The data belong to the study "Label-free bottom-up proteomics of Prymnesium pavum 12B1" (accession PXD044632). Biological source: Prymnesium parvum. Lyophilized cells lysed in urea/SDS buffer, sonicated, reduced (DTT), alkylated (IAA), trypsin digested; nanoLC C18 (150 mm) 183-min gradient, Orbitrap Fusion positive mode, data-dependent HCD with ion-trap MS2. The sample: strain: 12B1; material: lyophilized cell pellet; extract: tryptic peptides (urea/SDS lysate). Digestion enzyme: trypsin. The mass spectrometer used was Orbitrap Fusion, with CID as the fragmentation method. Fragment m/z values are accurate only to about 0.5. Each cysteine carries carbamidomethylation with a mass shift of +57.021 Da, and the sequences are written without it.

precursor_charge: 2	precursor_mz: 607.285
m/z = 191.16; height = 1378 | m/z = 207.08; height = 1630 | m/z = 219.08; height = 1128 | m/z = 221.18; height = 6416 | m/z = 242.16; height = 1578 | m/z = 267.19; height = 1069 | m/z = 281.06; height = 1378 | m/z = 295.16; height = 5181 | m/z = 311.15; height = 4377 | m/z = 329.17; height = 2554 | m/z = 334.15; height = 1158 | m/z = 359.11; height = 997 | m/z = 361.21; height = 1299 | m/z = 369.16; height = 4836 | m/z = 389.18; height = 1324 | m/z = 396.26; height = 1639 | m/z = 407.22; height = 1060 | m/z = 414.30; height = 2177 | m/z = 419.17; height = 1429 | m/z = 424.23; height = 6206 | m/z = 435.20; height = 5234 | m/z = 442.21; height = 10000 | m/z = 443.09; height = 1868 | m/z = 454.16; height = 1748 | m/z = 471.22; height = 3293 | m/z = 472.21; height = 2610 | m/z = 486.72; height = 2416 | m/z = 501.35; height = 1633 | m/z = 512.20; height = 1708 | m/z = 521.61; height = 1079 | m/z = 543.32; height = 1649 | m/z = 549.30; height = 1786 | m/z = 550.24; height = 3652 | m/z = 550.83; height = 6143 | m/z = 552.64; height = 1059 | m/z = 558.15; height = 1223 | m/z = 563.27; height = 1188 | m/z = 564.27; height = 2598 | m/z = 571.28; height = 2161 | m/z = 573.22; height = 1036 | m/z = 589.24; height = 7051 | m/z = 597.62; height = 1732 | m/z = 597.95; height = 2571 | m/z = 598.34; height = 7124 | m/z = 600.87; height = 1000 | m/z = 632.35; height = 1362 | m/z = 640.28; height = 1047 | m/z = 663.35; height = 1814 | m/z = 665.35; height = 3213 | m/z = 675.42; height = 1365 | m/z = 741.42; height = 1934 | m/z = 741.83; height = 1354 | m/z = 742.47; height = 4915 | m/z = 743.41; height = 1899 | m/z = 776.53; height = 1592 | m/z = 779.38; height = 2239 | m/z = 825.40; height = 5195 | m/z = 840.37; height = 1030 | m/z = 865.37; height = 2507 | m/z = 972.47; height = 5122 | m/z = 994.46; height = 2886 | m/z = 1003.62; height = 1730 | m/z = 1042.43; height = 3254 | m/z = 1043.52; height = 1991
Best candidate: AGIFCTEPYR (99%)
Mods: only the fixed ones
Calculated monoisotopic mass: 1212.5597 Da
Share of listed intensity explained: 25%
Organism: Prymnesium parvum
Neutral mass: 1212.555 Da
Peaks accounted for: 435.20 (y3); 564.27 (y4); 665.35 (y5); 825.40 (y6); 972.47 (y7); 486.72 (y7^2+); 543.32 (y8^2+); 242.16 (b3); 389.18 (b4); 549.30 (b5); 779.38 (b7); 632.35 (b6-H2O); 361.21 (a4); 598.34 (p-H2O^2+)